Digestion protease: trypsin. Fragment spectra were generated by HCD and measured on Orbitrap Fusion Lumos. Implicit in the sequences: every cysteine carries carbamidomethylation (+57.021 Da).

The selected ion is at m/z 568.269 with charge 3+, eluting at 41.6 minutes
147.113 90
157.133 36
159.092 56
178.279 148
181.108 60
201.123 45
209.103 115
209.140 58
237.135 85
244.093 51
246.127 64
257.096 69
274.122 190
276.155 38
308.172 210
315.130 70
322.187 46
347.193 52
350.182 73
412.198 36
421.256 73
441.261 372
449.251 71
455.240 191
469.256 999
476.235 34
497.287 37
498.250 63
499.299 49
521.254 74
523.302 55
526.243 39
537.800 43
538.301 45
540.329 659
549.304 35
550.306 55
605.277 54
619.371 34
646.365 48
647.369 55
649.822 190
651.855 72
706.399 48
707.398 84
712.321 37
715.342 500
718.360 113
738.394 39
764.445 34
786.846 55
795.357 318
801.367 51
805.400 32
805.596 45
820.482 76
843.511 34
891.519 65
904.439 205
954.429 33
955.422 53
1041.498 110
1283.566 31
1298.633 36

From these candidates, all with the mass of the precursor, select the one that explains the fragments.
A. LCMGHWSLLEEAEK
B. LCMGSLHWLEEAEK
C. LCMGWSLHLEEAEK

B, LCMGSLHWLEEAEK. Looking at matched b and y ions, we get 11 for A, 14 for B and 11 for C.

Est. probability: 99%
Fragment assignments:
y1	147.113
y2	276.155
y3	347.193
y4	476.235
y5	605.277
y6	718.360
y7	904.439
y8	1041.498
y8++	521.254
y11	1298.633
y11++	649.822
y12++	715.342
y13++	795.357
b2	274.122
y13-NH3++	786.846
a2	246.127
imm(W)	159.092